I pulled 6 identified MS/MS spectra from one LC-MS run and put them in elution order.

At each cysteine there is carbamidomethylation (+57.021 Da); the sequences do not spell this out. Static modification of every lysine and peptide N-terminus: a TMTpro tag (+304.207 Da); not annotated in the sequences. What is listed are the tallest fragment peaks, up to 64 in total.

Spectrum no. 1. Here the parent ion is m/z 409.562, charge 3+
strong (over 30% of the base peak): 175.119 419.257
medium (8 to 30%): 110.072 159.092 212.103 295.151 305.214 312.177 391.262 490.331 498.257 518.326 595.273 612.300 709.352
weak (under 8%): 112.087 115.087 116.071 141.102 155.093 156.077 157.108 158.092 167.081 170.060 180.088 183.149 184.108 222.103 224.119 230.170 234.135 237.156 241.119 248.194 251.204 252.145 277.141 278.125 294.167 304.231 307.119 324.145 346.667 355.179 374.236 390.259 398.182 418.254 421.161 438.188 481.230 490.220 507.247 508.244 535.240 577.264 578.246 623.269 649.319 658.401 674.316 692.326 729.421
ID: NVPNWHR
Confidence in the match: very strong
Other candidates: -
Calculated monoisotopic mass: 1225.6641 Da
Organism: Homo sapiens
Explained peaks: 110.072 is immonium H, 112.087 is immonium R-NH3, 157.108 is y1-H2O, 158.092 is y1-NH3, 159.092 is immonium W, 175.119 is y1, 184.108 is internal PN-CO, 212.103 is internal PN, 241.119 is y3-NH3²⁺, 294.167 is y2-H2O, 295.151 is y2-NH3, 305.214 is cleaved tag, 312.177 is y2, 324.145 is internal WH, 346.667 is y5-NH3²⁺, 355.179 is y5²⁺, 391.262 is a1, 398.182 is internal PNW, 419.257 is b1, 438.188 is internal NWH, 481.230 is y3-NH3, 490.331 is a2, 498.257 is y3, 518.326 is b2, 535.240 is internal PNWH, 595.273 is y4-NH3, 612.300 is y4, 692.326 is y5-NH3, 709.352 is y5, 729.421 is b4

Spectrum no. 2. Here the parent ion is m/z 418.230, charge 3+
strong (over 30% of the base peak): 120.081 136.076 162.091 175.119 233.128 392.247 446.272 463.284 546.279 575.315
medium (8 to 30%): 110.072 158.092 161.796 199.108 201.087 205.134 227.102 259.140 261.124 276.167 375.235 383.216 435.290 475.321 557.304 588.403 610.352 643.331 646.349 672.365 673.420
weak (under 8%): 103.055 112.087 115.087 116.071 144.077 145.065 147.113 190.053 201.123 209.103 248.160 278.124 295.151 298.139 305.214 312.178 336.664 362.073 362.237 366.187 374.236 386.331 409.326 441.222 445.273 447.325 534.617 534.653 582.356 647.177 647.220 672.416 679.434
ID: SAFPYAHR
Confidence in the match: very strong
Other candidates: -
Calculated monoisotopic mass: 1251.6685 Da
Organism: Homo sapiens
Explained peaks: 110.072 is immonium H, 112.087 is immonium R-NH3, 120.081 is immonium F, 136.076 is immonium Y, 158.092 is y1-NH3, 175.119 is y1, 209.103 is internal AH, 233.128 is internal PY-CO, 261.124 is internal PY, 295.151 is y2-NH3, 305.214 is cleaved tag, 312.178 is y2, 366.187 is y3-NH3, 383.216 is y3, 392.247 is b1, 435.290 is a2, 445.273 is b2-H2O, 463.284 is b2, 546.279 is y4, 582.356 is a3, 610.352 is b3, 643.331 is y5

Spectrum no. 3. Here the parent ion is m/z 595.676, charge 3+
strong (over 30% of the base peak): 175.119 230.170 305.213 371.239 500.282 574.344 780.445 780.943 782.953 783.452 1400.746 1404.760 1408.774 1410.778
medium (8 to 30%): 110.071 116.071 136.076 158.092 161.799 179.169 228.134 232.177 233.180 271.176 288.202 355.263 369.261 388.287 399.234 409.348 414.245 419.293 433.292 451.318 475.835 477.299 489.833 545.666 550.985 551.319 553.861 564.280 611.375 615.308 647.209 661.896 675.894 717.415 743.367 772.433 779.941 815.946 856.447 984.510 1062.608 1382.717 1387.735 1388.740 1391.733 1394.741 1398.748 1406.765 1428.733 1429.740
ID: KQLQDEM(ox)LR
Confidence in the match: very strong
Other candidates: -
Calculated monoisotopic mass: 1784.0111 Da
Organism: Homo sapiens
Explained peaks: 158.092 is y1-NH3, 175.119 is y1, 271.176 is y2-NH3, 288.202 is y2, 305.213 is cleaved tag, 369.261 is b1²⁺, 371.239 is y3-CH4SO, 433.292 is b2²⁺, 489.833 is b3²⁺, 500.282 is y4-CH4SO, 553.861 is b4²⁺, 564.280 is y4, 574.344 is prec-CH4SO³⁺, 611.375 is b5²⁺, 615.308 is y5-CH4SO, 675.894 is b6²⁺, 743.367 is y6-CH4SO, 856.447 is y7-CH4SO, 984.510 is y8-CH4SO

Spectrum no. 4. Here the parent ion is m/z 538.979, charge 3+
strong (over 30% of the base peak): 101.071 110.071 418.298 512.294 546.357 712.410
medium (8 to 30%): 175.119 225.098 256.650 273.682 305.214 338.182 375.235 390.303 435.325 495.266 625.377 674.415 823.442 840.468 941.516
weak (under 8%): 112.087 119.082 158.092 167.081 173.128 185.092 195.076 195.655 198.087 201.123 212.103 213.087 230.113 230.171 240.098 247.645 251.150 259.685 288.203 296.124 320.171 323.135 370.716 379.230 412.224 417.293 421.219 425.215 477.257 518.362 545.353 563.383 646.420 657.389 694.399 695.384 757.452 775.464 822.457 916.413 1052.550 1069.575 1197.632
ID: LQQTQSLHSLR
Confidence in the match: very strong
Other candidates: -
Calculated monoisotopic mass: 1613.9174 Da
Organism: Homo sapiens
Explained peaks: 101.071 is immonium Q, 110.071 is immonium H, 112.087 is immonium R-NH3, 158.092 is y1-NH3, 173.128 is internal SL-CO, 175.119 is y1, 201.123 is internal SL, 212.103 is internal QT-H2O, 225.098 is internal HS, 230.113 is internal QT, 247.645 is y4-H2O²⁺, 251.150 is internal LH, 256.650 is y4²⁺, 288.203 is y2, 305.214 is cleaved tag, 320.171 is internal SLH-H2O, 338.182 is internal SLH, 375.235 is y3, 390.303 is a1, 412.224 is y7-NH3²⁺, 418.298 is b1, 425.215 is internal SLHS, 495.266 is y4-NH3, 512.294 is y4, 518.362 is a2, 546.357 is b2, 625.377 is y5, 646.420 is a3, 657.389 is b3-NH3, 674.415 is b3, 694.399 is y6-H2O, 695.384 is y6-NH3, 712.410 is y6, 757.452 is b4-H2O, 775.464 is b4, 822.457 is y7-H2O, 823.442 is y7-NH3, 840.468 is y7, 941.516 is y8, 1052.550 is y9-NH3, 1069.575 is y9, 1197.632 is y10

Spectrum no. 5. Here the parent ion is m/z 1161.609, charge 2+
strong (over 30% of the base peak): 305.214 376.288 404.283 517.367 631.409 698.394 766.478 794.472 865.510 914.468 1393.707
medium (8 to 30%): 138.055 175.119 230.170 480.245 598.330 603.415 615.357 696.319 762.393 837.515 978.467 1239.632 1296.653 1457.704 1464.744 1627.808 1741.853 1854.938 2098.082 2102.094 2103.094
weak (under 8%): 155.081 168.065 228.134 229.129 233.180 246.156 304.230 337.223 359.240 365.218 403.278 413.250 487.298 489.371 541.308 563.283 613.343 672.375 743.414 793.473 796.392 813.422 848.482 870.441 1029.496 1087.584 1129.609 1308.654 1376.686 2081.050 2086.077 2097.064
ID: VLNYAPGPLDTDM(ox)QQLAR
Confidence in the match: very strong
Other candidates: -
Calculated monoisotopic mass: 2321.2010 Da
Organism: Homo sapiens
Explained peaks: 155.081 is internal PG, 175.119 is y1, 228.134 is internal LN, 229.129 is y2-NH3, 246.156 is y2, 305.214 is cleaved tag, 359.240 is y3, 365.218 is internal PGPL, 376.288 is a1, 404.283 is b1, 480.245 is internal PGPLD, 487.298 is y4, 489.371 is a2, 517.367 is b2, 598.330 is y5-NH3, 603.415 is a3, 615.357 is y5, 631.409 is b3, 698.394 is y6-CH4SO, 762.393 is y6, 766.478 is a4, 794.472 is b4, 813.422 is y7-CH4SO, 837.515 is a5, 848.482 is b5-NH3, 865.510 is b5, 914.468 is y8-CH4SO, 978.467 is y8, 1029.496 is y9-CH4SO, 1129.609 is prec-CH4SO²⁺, 1239.632 is y11-CH4SO, 1296.653 is y12-CH4SO, 1393.707 is y13-CH4SO, 1457.704 is y13, 1464.744 is y14-CH4SO, 1627.808 is y15-CH4SO, 1741.853 is y16-CH4SO, 1854.938 is y17-CH4SO

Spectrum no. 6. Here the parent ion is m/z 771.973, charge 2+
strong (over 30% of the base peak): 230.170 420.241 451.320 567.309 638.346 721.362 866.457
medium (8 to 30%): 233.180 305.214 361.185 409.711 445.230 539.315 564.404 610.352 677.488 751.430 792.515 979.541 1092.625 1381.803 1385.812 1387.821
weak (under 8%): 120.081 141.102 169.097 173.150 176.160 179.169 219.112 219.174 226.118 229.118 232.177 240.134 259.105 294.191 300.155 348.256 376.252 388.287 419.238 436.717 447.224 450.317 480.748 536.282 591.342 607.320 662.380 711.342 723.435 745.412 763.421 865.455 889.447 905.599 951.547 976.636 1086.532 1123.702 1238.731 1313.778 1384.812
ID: DFAIDIIK
Confidence in the match: very strong
Other candidates: -
Calculated monoisotopic mass: 1541.9314 Da
Organism: Homo sapiens
Explained peaks: 120.081 is immonium F, 219.112 is internal FA, 229.118 is internal ID, 300.155 is internal AID, 305.214 is cleaved tag, 420.241 is b1, 447.224 is internal FAID, 451.320 is y1, 539.315 is a2, 564.404 is y2, 567.309 is b2, 610.352 is a3, 638.346 is b3, 677.488 is y3, 723.435 is a4, 751.430 is b4, 792.515 is y4, 866.457 is b5, 905.599 is y5, 951.547 is a6, 976.636 is y6, 979.541 is b6, 1092.625 is b7, 1123.702 is y7

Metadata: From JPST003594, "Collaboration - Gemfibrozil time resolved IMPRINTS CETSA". Species of origin: Homo sapiens. Protease used: trypsin. Run on Q Exactive, fragmented with HCD.